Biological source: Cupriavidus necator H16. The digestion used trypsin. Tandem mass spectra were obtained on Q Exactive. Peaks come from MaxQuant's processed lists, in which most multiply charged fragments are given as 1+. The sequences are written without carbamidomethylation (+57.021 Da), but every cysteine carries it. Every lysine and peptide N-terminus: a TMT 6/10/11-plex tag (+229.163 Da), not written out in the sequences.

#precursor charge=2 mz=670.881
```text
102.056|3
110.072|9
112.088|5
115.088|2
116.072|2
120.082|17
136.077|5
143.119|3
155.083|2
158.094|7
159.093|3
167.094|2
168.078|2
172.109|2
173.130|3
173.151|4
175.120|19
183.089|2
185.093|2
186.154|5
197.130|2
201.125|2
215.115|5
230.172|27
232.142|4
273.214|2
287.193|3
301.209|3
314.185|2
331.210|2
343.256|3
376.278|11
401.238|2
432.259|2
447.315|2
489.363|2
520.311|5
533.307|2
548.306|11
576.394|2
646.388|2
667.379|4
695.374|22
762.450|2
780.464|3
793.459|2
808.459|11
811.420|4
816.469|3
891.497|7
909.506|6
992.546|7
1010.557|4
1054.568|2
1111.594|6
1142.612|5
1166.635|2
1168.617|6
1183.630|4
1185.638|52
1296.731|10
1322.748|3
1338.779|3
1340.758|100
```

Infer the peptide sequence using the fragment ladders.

The precursor appears at m/z 670.881 with charge 2+; its neutral mass is 1339.747 Da.

Reading from the C-terminal end, the y series starts at water plus a proton (19.018):
y1 175.120: +156.102 = R
y2 232.142: +57.022 = G
y3 331.210: +99.068 = V
y4 432.259: +101.049 = T
y5 533.307: +101.048 = T
y6 646.388: +113.081 = L/I
y7 793.459: +147.071 = F
y? 1054.568: +261.109 = perhaps F + N (order unknown)
From the final y ion to the full peptide (MH+): 286.19 = G with the terminal +229.16

Here is the b series, read from the N-terminus and starting from a proton (1.007):
b1 287.193: +286.186 = G with the terminal +229.16
b? 401.238: +114.045 = perhaps N, or G + G
b? 548.306: +147.068 = F
b? 695.374: +147.068 = F
b? 808.459: +113.085 = L/I
b? 909.506: +101.047 = T
b? 1010.557: +101.051 = T
b? 1166.635: +156.078 = perhaps G + V (order unknown)
Going from the last b ion to the whole peptide (MH+ minus water): 156.11 = R

Result: G<gap 114.045>FFLTTVGR, incomplete where a mass is shown. L = Leu or Ile.

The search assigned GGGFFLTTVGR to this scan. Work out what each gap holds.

114.045: GG, 114.043 by calculation
Its calculated mass is 1339.745 Da, and the precursor gives 1339.747.

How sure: 0.99
Fragment ions: {"1340.758": "precursor", "230.172": "cleaved tag", "695.374": "b5", "175.120": "y1", "120.082": "Imm-F", "548.306": "b4", "808.459": "b6", "992.546": "b8-H2O", "158.094": "y1-NH3", "891.497": "b7-H2O", "909.506": "b7", "112.088": "Imm-R-NH3", "215.115": "y2-NH3", "520.311": "a4", "667.379": "a5", "1010.557": "b8", "232.142": "y2", "287.193": "b1", "780.464": "a6", "432.259": "y4", "401.238": "b3", "314.185": "y3-NH3", "793.459": "y7", "1166.635": "b10", "1054.568": "y10", "331.210": "y3", "533.307": "y5", "646.388": "y6"}